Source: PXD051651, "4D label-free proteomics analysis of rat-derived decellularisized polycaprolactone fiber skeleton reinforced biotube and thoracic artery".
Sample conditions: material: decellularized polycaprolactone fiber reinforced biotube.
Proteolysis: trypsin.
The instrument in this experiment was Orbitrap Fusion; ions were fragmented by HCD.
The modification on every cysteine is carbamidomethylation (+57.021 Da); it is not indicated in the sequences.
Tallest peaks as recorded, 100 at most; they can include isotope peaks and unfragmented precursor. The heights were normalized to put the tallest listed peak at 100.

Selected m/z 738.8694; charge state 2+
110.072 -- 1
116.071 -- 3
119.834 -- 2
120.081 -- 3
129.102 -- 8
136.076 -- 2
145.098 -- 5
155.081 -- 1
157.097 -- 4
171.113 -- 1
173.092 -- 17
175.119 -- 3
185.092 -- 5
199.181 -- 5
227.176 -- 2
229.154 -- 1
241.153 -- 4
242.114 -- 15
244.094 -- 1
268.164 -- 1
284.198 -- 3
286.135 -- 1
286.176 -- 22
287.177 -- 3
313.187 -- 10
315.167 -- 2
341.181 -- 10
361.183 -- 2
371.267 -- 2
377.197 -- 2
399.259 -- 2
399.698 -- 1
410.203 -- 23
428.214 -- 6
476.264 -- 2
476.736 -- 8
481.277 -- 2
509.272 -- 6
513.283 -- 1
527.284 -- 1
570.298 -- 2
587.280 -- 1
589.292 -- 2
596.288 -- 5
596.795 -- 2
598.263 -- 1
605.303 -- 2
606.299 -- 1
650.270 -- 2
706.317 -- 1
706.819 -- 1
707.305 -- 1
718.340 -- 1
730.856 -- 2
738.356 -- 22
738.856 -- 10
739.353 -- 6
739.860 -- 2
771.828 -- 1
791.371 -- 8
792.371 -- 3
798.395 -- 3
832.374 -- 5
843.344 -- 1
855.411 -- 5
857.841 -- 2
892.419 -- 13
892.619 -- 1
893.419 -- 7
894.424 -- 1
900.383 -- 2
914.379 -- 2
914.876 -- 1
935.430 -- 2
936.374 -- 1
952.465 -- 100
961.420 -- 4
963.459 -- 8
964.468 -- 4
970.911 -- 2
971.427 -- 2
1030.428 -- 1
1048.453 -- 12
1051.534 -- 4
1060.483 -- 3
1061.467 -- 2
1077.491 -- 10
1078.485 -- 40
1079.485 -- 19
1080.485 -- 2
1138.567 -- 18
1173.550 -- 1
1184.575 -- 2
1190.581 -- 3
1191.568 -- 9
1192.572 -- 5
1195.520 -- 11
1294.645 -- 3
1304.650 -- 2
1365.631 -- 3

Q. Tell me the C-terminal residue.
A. The residue is arginine (R).

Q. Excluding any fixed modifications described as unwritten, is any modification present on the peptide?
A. Yes. On the peptide: deamidation on N5.

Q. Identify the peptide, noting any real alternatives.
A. TALIN[+0.9840]ATGEEVAMR, probability 99%

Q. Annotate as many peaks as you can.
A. 145.10 = a2, 155.08 = b2-H2O, 173.09 = b2, 175.12 = y1, 268.16 = b3-H2O, 286.18 = b3, 287.18 = b3+i, 371.27 = a4, 377.20 = y3, 399.26 = b4, 476.26 = y4, 587.28 = y11-H2O(2+), 596.29 = y11(2+), 605.30 = y5, 791.37 = y7, 792.37 = y7+i, 855.41 = b9-NH3, 892.42 = y8, 893.42 = y8+i, 894.42 = y8+2i, 963.46 = y9, 964.47 = y9+i, 1078.49 = y10, 1079.49 = y10+i, 1080.49 = y10+2i, 1173.55 = y11-H2O, 1191.57 = y11, 1192.57 = y11+i, 1304.65 = y12

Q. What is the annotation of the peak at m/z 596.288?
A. The peak at m/z 596.288 is y11(2+): the last 11 residues (INATGEEVAMR), charge 2+.